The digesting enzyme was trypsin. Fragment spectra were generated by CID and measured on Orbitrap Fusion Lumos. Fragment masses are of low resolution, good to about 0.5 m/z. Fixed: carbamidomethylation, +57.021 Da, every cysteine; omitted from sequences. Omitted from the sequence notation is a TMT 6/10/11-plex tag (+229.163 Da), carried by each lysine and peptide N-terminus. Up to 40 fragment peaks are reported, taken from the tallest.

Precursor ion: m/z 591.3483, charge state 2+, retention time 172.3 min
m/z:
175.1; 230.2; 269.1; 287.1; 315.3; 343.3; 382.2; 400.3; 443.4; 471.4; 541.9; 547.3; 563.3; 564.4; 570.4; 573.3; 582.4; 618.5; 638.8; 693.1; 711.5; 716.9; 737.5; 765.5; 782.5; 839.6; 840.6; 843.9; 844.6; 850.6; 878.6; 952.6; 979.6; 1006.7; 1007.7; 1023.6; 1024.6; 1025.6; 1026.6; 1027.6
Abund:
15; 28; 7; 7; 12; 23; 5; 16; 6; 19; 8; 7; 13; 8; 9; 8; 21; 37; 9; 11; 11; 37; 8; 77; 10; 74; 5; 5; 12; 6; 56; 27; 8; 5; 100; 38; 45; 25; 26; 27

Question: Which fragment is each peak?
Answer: 175.1: y1 +R, 711.5: y5, 782.5: y6 +A, 839.6: y7 +G, 343.3: b1 +L, 400.3: b2 +G, 471.4: b3 +A, 618.5: b4 +F, 765.5: b5 +F, 878.6: b6 +L, 1007.7: b7 +E, 287.1: y2-NH3, 547.3: y4-NH3, 382.2: b2-H2O, 315.3: a1, 443.4: a3, 737.5: a5, 850.6: a6, 979.6: a7, 582.4: prec-H2O^2, 840.6: y7 iso1

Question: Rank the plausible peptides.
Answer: LGAFFLER - almost certain

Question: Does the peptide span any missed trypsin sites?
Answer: Zero missed sites.

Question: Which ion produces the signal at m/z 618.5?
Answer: The peak at m/z 618.5 comes from b4, that is, the first 4 residues (LGAF), charge 1+.

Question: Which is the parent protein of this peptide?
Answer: DNA replication complex GINS protein PSF3 (GINS3, Q9BRX5), residues 43 to 50.